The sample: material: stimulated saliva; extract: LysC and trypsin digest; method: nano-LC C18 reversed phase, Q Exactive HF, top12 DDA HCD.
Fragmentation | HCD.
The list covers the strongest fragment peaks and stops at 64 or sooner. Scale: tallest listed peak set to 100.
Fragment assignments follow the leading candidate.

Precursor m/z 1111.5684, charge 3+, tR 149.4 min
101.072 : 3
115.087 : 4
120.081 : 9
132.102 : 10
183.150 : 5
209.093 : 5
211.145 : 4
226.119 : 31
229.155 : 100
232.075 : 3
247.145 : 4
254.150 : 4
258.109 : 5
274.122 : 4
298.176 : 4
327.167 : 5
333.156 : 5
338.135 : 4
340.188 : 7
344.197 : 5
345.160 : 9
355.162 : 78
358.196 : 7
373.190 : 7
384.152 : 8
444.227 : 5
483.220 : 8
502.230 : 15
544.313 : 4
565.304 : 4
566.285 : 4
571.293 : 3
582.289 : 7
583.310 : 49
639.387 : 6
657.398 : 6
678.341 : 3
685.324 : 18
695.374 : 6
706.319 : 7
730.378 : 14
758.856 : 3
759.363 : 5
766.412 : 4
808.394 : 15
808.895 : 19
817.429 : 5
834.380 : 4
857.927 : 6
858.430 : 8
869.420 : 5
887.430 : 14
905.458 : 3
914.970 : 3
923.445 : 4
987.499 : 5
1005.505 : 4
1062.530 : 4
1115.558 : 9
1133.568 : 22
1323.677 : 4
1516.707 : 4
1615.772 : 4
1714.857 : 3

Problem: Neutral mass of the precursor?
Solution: 3331.683 Da, from (m/z − 1.00728) × 3.

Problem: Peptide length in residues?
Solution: Peptide length = 30 residues.

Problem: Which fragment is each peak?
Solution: 101.07 -> imm Q, 120.08 -> imm F, 132.10 -> y1, 211.15 -> y2-H2O, 226.12 -> internal-QP, 229.16 -> y2, 232.08 -> internal-AC[+57.0215], 247.15 -> b2, 258.11 -> internal-QE, 274.12 -> internal-LC[+57.0215], 298.18 -> internal-PLS, 327.17 -> internal-TQP, 333.16 -> internal-QGF, 340.19 -> y3-H2O, 344.20 -> b3, 345.16 -> internal-IAC[+57.0215], 355.16 -> internal-PQE, 358.20 -> y3, 373.19 -> internal-C[+57.0215]LV, 384.15 -> internal-PDGN, 444.23 -> internal-VIAC[+57.0215], 483.22 -> internal-PDGNV, 502.23 -> internal-FPQE, 544.31 -> b5, 565.30 -> y5-H2O, 566.29 -> y5-NH3, 571.29 -> internal-PLSLC[+57.0215], 582.29 -> internal-PDGNVV, 583.31 -> y5, 639.39 -> b6-H2O, 657.40 -> b6, 730.38 -> y6, 817.43 -> b7, 987.50 -> b9-H2O, 1005.51 -> b9, 1062.53 -> y9, 1115.56 -> b10-H2O, 1133.57 -> b10, 1516.71 -> b14, 1615.77 -> b15, 1714.86 -> b16

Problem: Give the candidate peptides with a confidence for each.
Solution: VFPLSLC[+57.0215]STQPDGNVVIAC[+57.0215]LVQGFFPQEPL
Match confidence: near certain, 99%

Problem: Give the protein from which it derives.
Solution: Immunoglobulin heavy constant alpha 1 (IGHA1, P01876), residues 8 to 37.

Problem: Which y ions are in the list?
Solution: y1, y2, y3, y5, y6 and y9.

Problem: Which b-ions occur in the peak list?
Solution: b2, b3, b5, b6, b7, b9, b10, b14, b15 and b16.